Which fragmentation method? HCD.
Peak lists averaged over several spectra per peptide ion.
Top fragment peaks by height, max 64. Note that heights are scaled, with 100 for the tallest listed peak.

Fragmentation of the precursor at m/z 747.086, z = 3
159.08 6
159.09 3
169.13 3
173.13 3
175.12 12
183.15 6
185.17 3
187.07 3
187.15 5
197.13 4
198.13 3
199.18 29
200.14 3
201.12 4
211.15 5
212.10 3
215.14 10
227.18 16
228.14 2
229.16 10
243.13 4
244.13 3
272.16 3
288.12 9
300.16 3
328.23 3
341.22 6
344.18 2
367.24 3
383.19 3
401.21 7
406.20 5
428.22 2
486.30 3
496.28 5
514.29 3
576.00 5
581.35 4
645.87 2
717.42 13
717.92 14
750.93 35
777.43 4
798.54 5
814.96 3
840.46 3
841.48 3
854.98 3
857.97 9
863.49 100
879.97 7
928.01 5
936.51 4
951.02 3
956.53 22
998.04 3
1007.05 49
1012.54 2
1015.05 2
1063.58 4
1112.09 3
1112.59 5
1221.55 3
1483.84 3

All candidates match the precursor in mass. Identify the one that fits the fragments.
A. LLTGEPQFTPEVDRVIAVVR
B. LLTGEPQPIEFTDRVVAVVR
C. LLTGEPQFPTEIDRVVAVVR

B

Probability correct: 99%
Peak assignments: 159.08 -> int. TG | 175.12 -> y1 | 183.15 -> int. PI-CO | 187.07 -> int. GE | 187.15 -> int. LT-CO | 197.13 -> int. LT-H2O | 199.18 -> a2 | 211.15 -> int. PI | 215.14 -> int. LT | 227.18 -> b2 | 243.13 -> int. IE | 272.16 -> int. LTG | 288.12 -> int. TGE | 328.23 -> b3 | 367.24 -> b4-H2O | 401.21 -> int. LTGE | 486.30 -> a5 | 496.28 -> b5-H2O | 514.29 -> b5 | 581.35 -> y10++ | 645.87 -> y11++ | 750.93 -> y13++ | 798.54 -> y7 | 814.96 -> y14++ | 854.98 -> y15-NH3++ | 863.49 -> y15++ | 928.01 -> y16++ | 956.53 -> y17++ | 998.04 -> y18-H2O++ | 1007.05 -> y18++ | 1063.58 -> y19++ | 1483.84 -> y13-NH3